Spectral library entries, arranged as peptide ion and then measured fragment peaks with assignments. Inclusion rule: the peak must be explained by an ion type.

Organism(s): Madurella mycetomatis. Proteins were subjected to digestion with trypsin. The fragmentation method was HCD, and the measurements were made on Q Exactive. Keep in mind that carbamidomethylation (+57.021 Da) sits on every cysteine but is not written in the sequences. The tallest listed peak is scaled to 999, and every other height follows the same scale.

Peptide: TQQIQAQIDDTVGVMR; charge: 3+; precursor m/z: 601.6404
175.119 709 y(1)
212.102 178 b(2)-H2O
230.113 501 b(2)
289.133 288 y(2)-NH3
328.158 152 int QAQ
340.157 166 b(3)-H2O
341.150 156 b(3)-NH3
357.176 144 int QID
358.171 524 b(3)
462.248 999 y(4)
471.257 351 b(4)
561.316 425 y(5)
599.316 192 b(5)
662.363 581 y(6)
777.396 705 y(7)
892.425 834 y(8)
1005.507 280 y(9)
Est. probability: 99%

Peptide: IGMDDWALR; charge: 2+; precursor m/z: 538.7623
143.118 64 a(2)
158.092 91 y(1)-NH3
159.092 242 immonium W
161.075 104 int GM-CO
171.113 130 b(2)
175.119 437 y(1)
185.130 43 int AL
189.069 46 int GM
258.123 55 int WA
271.176 84 y(2)-NH3
288.203 64 y(2)
302.113 69 int DW
359.241 143 y(3)
362.100 64 int MDD
373.153 70 int DWA
417.143 92 int DDW
419.123 53 int GMDD
488.180 58 int DDWA
528.296 48 y(4)-NH3
545.319 990 y(4)
660.347 474 y(5)
775.371 463 y(6)
906.410 233 y(7)
963.434 999 y(8)
Est. probability: 99%

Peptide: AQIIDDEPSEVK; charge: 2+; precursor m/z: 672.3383
147.113 59 y(1)
167.081 54 int PS-H2O
172.108 50 a(2)
183.077 319 b(2)-NH3
185.092 45 int PS
199.180 102 int II-CO
200.103 999 b(2)
201.123 39 int ID-CO
214.156 22 int QI-CO
217.082 37 int SE
227.103 27 int EP
227.175 46 int II
229.118 34 int ID
231.060 30 int DD
242.149 21 int QI
245.077 41 int DE
246.180 110 y(2)
296.124 140 int EPS-H2O
296.157 29 b(3)-NH3
313.187 133 b(3)
314.134 202 int EPS
316.151 53 int SEV
344.145 39 int IDD
357.213 50 y(3)-H2O
360.104 64 int DDE
375.225 35 y(3)
413.203 160 int PSEV
457.157 28 int DDEP
457.229 24 int IIDD
462.254 53 y(4)
473.189 41 int IDDE
541.297 22 b(5)
559.308 496 y(5)
670.341 90 y(6)-H2O
688.349 92 y(6)
803.374 120 y(7)
900.395 28 y(8)-H2O
901.377 24 y(8)-NH3
918.408 265 y(8)
1031.489 229 y(9)
1144.572 110 y(10)
Est. probability: 99%

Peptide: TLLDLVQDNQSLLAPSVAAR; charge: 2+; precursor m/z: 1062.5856
175.119 266 y(1)
187.144 365 a(2)
197.128 118 b(2)-H2O
215.139 335 b(2)
229.118 146 int LD
244.094 83 int QD
310.211 83 b(3)-H2O
342.202 217 int LLD
355.196 72 int APSV
425.240 321 b(4)-H2O
443.250 233 b(4)
538.323 121 b(5)-H2O
556.329 120 b(5)
583.326 105 y(6)-NH3
600.345 999 y(6)
671.382 578 y(7)
784.466 225 y(8)
897.557 279 y(9)
984.587 382 y(10)
1112.648 113 y(11)
1226.670 420 y(12)
1341.706 354 y(13)
1452.748 203 y(14)-NH3
1469.771 520 y(14)
1568.857 280 y(15)
Est. probability: 99%

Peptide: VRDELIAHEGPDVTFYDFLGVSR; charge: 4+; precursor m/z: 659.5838
175.119 304 y(1)
245.127 172 y(2)-NH3
418.239 999 y(4)
531.324 467 y(5)
560.792 226 b(10)(2+)
613.337 154 b(5)
666.830 837 b(12)(2+)
678.393 561 y(6)
726.418 292 b(6)
757.883 597 b(14)-H2O(2+)
793.419 519 y(7)
797.450 425 b(7)
934.512 329 b(8)
956.479 226 y(8)
1063.550 277 b(9)
Est. probability: 99%

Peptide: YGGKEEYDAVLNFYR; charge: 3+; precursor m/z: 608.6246
158.093 88 y(1)-NH3
175.119 361 y(1)
185.165 166 int VL-CO
186.124 95 int GK
200.140 55 int LN-CO
213.161 78 int VL
228.134 213 int LN
234.124 120 int NF-CO
262.119 75 int NF
279.098 59 int YD
283.146 75 int FY-CO
311.139 65 int FY
321.155 249 y(2)-NH3
338.183 138 y(2)
350.138 66 int YDA
375.203 102 int LNF
468.227 112 y(3)-NH3
471.698 66 b(8)(2+)
485.253 213 y(3)
535.252 110 b(5)
582.266 221 y(4)-NH3
599.294 823 y(4)
664.294 137 b(6)
695.349 75 y(5)-NH3
712.378 999 y(5)
811.445 226 y(6)
827.361 87 b(7)
942.386 109 b(8)
997.509 87 y(8)
1013.410 168 b(9)
Est. probability: 99%